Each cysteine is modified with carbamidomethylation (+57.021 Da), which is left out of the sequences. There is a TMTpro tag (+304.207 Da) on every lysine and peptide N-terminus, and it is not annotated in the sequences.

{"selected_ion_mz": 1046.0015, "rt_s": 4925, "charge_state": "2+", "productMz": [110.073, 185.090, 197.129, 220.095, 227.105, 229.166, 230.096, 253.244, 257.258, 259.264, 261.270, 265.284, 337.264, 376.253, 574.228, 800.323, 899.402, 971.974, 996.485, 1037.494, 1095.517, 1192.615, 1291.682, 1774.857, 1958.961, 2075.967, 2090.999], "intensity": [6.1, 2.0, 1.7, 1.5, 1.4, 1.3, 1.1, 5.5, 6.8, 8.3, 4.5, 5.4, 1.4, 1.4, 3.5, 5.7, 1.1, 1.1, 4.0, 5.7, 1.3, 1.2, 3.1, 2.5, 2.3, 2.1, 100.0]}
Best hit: APEPCHPVVPEPCPSN (firm, 99%)
Mods: only the fixed ones
Precursor mass error: -0.1 ppm
Backbone bonds with an ion: 8 of 15
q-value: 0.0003
Specificity: one end was not made by the enzyme
Residues whose order the peaks leave open: P2-H6, P7-V8, P10-E11, P12-C13
Peak assignments: 220.095 y2 +SN, 574.228 y5 +PCP, 800.323 y7 +PE, 899.402 y8 +V, 1095.517 y10 +PV, 376.253 b1 +A, 996.485 b6, 1192.615 b8 +PV, 1291.682 b9 +V, 1774.857 b13, 1958.961 b15 +PS, 1037.494 precursor-NH3++, 2090.999 precursor, 110.073 H immonium

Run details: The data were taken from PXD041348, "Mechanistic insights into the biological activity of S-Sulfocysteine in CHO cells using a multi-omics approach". The sample originates from Cricetulus griseus. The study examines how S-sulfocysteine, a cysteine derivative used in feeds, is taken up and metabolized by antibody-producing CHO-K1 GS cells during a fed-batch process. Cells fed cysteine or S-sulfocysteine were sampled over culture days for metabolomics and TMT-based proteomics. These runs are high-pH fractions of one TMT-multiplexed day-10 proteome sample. The sample: run type: fraction series; strain: CHO-K1 GS; material: cells; extract: tryptic peptides, high pH reversed-phase fraction; fraction: fraction 1. Protease for the digest: trypsin. Tandem mass spectra were obtained on timsTOF Pro.